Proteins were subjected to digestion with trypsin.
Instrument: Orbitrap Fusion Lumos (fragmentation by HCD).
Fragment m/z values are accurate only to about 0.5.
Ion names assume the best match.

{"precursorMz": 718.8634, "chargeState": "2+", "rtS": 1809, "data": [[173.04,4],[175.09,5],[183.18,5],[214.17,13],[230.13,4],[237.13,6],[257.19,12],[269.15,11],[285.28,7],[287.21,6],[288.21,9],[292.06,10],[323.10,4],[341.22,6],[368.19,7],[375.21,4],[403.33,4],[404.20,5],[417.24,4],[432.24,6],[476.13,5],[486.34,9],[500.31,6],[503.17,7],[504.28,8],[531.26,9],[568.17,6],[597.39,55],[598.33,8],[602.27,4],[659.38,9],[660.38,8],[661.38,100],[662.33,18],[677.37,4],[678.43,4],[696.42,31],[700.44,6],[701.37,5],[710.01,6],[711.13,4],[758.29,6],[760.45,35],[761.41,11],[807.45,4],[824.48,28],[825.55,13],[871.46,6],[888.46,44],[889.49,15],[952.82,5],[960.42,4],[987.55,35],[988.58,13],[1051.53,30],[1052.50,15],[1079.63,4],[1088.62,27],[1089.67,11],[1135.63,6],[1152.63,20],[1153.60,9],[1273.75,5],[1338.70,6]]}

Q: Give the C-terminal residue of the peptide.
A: That is arginine (R).

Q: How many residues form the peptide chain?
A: The peptide is 13 residues long.

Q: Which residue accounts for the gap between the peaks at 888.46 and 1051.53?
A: The peaks are 163.07 apart, matching tyrosine (Y) with residue mass 163.06.

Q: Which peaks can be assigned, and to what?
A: y(1) 175.09, y(2) 288.21, y(3) 417.24, y(5) 661.38, y(6) 760.45, y(7) 888.46, y(8) 1051.53, y(9) 1152.63, b(3) 214.17, b(4) 285.28, b(7) 677.37, y(7)-NH3 871.46, y(9)-NH3 1135.63, b(5)-H2O 368.19, b(6)-H2O 531.26, b(7)-H2O 659.38, a(4) 257.19, parent-H2O 2+ 710.01, y(5) iso1 662.33, y(6) iso1 761.41, y(7) iso1 889.49, y(8) iso1 1052.50, y(9) iso1 1153.60

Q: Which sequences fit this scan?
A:
#1 VGGATYQVPM(ox)EIR: 0.99

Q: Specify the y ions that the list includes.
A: y1, y2, y3, y5, y6, y7, y8 and y9.

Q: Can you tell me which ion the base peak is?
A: Identity of m/z 661.38: y(5) - the last 5 residues (PMEIR), charge 1+.